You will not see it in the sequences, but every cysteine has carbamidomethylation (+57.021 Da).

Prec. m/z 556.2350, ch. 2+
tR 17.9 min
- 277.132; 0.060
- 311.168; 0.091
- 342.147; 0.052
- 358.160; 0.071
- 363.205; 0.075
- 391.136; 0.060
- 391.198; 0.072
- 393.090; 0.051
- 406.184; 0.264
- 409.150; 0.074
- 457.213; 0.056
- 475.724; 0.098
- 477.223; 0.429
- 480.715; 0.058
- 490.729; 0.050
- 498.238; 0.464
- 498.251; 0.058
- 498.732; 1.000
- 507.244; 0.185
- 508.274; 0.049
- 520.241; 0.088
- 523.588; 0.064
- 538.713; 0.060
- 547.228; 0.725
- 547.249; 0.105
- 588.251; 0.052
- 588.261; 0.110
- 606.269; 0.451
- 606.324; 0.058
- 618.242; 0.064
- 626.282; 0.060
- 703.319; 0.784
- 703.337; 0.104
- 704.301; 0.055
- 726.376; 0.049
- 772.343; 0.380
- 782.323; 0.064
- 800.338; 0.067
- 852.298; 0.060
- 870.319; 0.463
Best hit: QLS(ph)PEACAR (prob. 0.99)
Formula: C41H71N14O18PS
Monoisotopic mass: 1110.4529 Da
Bond coverage: 5 of 8
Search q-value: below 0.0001
Protein: F-box/LRR-repeat protein 19 (FBXL19, Q6PCT2)
Residues: 664-672
Precursor neutral mass: 1110.455 Da
Order not shown by the fragments: Q1-L2, C7-R9
Fragment matches: {"406.184": "y3", "477.223": "y4", "606.269": "y5", "703.319": "y6", "870.319": "y7", "409.150": "b3", "588.251": "y5-H2O", "772.343": "y7-H3PO4", "852.298": "y7-H2O", "311.168": "b3-H3PO4", "391.136": "b3-H2O", "507.244": "parent-H3PO4++", "547.228": "parent-H2O++"}

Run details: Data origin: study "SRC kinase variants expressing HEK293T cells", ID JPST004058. The biological source of the sample is Homo sapiens. The sample: strain: HEK293T; material: cell lysate; extract: TiO2 phosphopeptide enrichment. Enzymatic digestion was performed using trypsin.